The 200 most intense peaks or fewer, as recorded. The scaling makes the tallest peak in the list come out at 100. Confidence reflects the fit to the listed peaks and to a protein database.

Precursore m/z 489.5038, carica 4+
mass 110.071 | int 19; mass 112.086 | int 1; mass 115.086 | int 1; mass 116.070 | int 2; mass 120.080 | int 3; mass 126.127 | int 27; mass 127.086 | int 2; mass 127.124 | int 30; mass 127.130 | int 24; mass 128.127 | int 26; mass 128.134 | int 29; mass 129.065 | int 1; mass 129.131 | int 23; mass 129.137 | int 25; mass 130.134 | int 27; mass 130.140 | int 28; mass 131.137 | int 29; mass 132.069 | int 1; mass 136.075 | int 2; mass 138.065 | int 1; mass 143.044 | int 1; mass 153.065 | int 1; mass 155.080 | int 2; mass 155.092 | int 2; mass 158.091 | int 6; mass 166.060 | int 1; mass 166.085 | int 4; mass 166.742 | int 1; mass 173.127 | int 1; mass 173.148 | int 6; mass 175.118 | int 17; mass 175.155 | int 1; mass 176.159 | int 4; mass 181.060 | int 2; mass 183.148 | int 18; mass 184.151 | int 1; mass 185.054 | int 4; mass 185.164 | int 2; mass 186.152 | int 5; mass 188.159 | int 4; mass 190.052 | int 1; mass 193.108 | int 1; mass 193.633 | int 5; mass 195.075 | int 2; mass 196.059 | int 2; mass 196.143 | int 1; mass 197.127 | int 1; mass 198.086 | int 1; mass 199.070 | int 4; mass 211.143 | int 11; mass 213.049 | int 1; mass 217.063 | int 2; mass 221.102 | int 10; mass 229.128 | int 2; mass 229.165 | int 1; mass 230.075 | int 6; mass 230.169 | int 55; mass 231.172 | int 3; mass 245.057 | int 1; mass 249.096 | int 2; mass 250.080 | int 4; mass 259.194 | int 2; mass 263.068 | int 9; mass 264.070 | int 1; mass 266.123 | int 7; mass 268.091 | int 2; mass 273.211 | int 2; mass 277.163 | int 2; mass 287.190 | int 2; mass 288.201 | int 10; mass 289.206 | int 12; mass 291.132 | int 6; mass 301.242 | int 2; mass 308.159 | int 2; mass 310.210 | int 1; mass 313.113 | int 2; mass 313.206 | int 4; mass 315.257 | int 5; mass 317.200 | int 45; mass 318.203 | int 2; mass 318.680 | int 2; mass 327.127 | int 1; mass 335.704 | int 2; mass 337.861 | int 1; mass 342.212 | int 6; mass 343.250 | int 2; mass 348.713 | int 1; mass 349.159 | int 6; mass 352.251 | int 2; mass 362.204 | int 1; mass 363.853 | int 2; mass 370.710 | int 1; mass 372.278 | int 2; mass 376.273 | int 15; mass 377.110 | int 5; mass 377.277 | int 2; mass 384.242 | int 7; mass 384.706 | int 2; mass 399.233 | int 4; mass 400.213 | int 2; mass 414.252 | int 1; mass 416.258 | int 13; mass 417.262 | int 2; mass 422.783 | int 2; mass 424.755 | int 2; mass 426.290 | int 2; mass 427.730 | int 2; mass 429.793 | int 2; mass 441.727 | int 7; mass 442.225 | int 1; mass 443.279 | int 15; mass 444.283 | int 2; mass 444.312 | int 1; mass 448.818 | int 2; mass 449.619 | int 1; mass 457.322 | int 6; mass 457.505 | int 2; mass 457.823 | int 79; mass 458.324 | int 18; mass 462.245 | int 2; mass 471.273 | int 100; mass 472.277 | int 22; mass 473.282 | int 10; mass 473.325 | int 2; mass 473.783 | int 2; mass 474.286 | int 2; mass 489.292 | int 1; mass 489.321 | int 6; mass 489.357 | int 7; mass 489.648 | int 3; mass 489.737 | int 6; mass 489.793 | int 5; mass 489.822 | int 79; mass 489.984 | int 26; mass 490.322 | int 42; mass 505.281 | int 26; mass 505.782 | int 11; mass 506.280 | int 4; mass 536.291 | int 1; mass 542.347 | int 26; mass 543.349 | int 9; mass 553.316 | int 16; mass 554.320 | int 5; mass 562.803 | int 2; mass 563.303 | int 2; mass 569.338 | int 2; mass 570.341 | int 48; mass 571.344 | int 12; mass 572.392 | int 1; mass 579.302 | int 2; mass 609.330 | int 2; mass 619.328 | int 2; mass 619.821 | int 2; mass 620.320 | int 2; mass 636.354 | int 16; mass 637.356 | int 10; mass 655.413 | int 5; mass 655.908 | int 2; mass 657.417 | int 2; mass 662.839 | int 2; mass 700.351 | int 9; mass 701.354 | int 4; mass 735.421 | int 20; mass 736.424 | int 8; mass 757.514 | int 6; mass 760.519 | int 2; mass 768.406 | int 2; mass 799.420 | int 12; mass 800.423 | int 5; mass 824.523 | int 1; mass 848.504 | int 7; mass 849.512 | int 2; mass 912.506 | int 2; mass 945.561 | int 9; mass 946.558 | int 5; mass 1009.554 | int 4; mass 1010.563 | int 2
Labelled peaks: 175.118 -> y1, 288.201 -> y2, 416.258 -> y3, 553.316 -> y4, 277.163 -> y4++, 700.351 -> y5, 799.420 -> y6, 400.213 -> y6++, 912.506 -> y7, 1009.554 -> y8, 505.281 -> y8++, 619.821 -> y10++, 317.200 -> b1, 414.252 -> b2, 471.273 -> b3, 570.341 -> b4, 158.091 -> y1-NH3, 399.233 -> y3-NH3, 536.291 -> y4-NH3, 636.354 -> y5-CH4SO, 735.421 -> y6-CH4SO, 848.504 -> y7-CH4SO, 945.561 -> y8-CH4SO, 473.282 -> y8-CH4SO++, 768.406 -> b6-CH4SO, 289.206 -> a1, 443.279 -> a3, 542.347 -> a4, 127.086 -> internal-PG-CO, 155.080 -> internal-PG, 183.148 -> internal-PL-CO, 211.143 -> internal-PL, 230.075 -> internal-DN, 263.068 -> internal-M(+15.99)D, 266.123 -> internal-HQ, 310.210 -> internal-PLV, 327.127 -> internal-DNP, 377.110 -> internal-M(+15.99)DN, 110.071 -> imm H, 112.086 -> imm R-NH3, 230.169 -> cleaved tag, 126.127 -> reporter ion, 127.124 -> reporter ion, 127.130 -> reporter ion, 128.127 -> reporter ion, 128.134 -> reporter ion, 129.131 -> reporter ion, 129.137 -> reporter ion, 130.134 -> reporter ion, 130.140 -> reporter ion, 131.137 -> reporter ion, 184.151 -> internal-PL-CO M+1, 231.172 -> cleaved tag M+1, 264.070 -> internal-M(+15.99)D M+1, 318.203 -> b1 M+1, 417.262 -> y3 M+1, 444.283 -> a3 M+1, 472.277 -> b3 M+1, 473.783 -> y8-CH4SO++ M+1, 474.286 -> y8-CH4SO++ M+2, 505.782 -> y8++ M+1, 506.280 -> y8++ M+2, 543.349 -> a4 M+1, 554.320 -> y4 M+1, 571.344 -> b4 M+1, 620.320 -> y10++ M+1, 637.356 -> y5-CH4SO M+1, 701.354 -> y5 M+1, 736.424 -> y6-CH4SO M+1, 800.423 -> y6 M+1, 849.512 -> y7-CH4SO M+1, 946.558 -> y8-CH4SO M+1, 1010.563 -> y8 M+1
Best match: (+229.16)-SPGVM(+15.99)DNPLVM(+15.99)HQLR
ID confidence: almost certain, 99%
Theoretical neutral mass: 1953.9967 Da
Error: -5.4 ppm
Cleavages seen: 13 of 14
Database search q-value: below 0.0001
Order not fixed by the main ion series: D6-N7

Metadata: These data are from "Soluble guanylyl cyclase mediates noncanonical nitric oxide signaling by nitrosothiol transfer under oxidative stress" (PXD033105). Species listed for the study: Mus musculus and Rattus norvegicus. Enzyme: trypsin. Acquisition was done on Q Exactive HF.